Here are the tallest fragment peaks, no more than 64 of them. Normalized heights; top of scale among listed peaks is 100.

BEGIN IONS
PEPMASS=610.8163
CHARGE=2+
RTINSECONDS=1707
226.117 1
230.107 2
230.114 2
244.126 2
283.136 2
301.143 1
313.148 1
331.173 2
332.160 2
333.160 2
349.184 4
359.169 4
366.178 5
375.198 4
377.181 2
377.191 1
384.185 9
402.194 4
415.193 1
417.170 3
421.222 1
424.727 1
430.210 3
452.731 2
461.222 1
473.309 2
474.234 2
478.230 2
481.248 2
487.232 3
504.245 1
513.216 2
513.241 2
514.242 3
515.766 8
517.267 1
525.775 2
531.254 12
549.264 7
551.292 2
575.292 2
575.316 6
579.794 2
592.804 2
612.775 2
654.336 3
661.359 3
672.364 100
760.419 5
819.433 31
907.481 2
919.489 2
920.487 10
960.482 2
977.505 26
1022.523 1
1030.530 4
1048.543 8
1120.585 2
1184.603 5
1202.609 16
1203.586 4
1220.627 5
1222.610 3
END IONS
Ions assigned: 226.117 is b3-18 | 230.114 is AGT internal | 244.126 is b3 | 283.136 is b4-18 | 332.160 is FPS internal | 375.198 is y3 | 377.181 is AGTF internal | 384.185 is b5-18 | 402.194 is b5 | 515.766 is y10-18^2 | 531.254 is b6-18 | 549.264 is b6 | 551.292 is y11-18^2 | 575.316 is y5 | 672.364 is y6 | 819.433 is y7 | 920.487 is y8 | 960.482 is y9-17 | 977.505 is y9 | 1030.530 is y10-18 | 1048.543 is y10 | 1220.627 is precursor
Interpretation: TAAGTFPSIAER
How sure: very high
Competing matches: none in contention
Modified residues: none | Calculated monoisotopic mass: 1219.6197 Da | Share of listed intensity explained: 69% | Cleavages seen: 7 of 11 | Measured neutral mass: 1219.618 Da | Stretches of unproven order: T1-A2, S8-I9, A10-R12

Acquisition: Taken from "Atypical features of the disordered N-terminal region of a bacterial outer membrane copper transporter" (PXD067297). The sample was obtained from Caulobacter vibrioides NA1000. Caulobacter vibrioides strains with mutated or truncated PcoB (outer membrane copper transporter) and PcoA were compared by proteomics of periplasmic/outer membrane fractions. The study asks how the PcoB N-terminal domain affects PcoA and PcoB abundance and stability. Experimental condition: strain: NA1000; medium: PYE. The proteins were cleaved with trypsin. The data come from timsTOF Pro.